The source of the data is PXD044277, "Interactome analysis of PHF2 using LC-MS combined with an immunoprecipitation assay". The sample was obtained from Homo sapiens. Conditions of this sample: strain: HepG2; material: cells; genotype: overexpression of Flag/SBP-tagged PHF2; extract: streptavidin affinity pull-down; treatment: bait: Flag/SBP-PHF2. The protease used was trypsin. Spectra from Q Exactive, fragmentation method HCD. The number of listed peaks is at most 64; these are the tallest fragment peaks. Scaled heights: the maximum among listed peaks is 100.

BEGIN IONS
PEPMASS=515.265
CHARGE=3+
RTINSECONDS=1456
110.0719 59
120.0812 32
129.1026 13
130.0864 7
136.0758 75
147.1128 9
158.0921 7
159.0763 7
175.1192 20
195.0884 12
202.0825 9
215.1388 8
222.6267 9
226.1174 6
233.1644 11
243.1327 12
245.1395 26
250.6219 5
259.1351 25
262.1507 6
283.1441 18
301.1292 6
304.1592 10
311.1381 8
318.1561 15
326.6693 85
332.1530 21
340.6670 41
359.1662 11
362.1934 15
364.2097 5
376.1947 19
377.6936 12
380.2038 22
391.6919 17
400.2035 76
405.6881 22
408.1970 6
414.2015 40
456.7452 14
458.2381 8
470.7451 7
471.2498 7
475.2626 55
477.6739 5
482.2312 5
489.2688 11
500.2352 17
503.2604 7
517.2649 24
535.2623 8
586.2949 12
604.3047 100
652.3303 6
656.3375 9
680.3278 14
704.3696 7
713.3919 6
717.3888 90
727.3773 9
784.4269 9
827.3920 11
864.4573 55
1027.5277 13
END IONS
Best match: (+57.02)-HGKHYFIEVNSR [35%]; else H(+57.02)GKHYFIEVNSR [25%]; else HGK(+57.02)HYFIEVNSR [25%]
From protein: Pyruvate carboxylase, mitochondrial (PC, P11498) | Taxon: Homo sapiens
Fragment assignments, assuming the first: y1 at 175.1192, y2 at 262.1507, y3 at 376.1947, y4 at 475.2626, y5 at 604.3047, y6 at 717.3888, y7 at 864.4573, y8 at 1027.5277, b1 at 195.0884, b3 at 380.2038, b4 at 517.2649, b4^2+ at 259.1351, b5 at 680.3278, b5^2+ at 340.6670, b6 at 827.3920, b6^2+ at 414.2015, b7^2+ at 470.7451, b8^2+ at 535.2623, y1-NH3 at 158.0921, y3-NH3 at 359.1662, y4-NH3 at 458.2381, y5-H2O at 586.2949, b3-H2O at 362.1934, b4-NH3 at 500.2352, b4-NH3^2+ at 250.6219, b5-NH3^2+ at 332.1530, b6-NH3^2+ at 405.6881, a4 at 489.2688, a5 at 652.3303, int. NS at 202.0825, int. IE-CO at 215.1388, int. IE at 243.1327, int. YF-CO at 283.1441, int. HY at 301.1292, int. YF at 311.1381, imm(H) at 110.0719, imm(F) at 120.0812, imm(Y) at 136.0758, b7^2+ M+1 at 471.2498